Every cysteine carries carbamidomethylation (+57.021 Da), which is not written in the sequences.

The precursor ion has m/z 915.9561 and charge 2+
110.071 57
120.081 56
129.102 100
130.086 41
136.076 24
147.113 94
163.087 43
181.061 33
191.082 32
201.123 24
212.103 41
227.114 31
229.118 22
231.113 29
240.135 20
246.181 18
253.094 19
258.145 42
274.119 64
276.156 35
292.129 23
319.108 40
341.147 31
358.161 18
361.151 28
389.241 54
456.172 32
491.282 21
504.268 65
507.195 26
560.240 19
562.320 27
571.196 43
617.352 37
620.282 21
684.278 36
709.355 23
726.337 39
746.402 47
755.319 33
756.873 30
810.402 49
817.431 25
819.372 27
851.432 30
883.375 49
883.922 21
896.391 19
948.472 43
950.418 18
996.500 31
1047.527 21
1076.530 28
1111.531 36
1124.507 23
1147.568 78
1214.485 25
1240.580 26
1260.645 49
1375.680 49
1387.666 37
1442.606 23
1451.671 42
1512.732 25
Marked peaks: no assignments
Peptide candidates: unassigned

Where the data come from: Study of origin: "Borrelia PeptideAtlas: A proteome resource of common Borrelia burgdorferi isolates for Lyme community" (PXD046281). The sample comes from Borreliella burgdorferi. Conditions of this sample: run type: fraction series; strain: B31-5A4; extract: total proteome, high pH reversed-phase fractionation; fraction: fraction 10.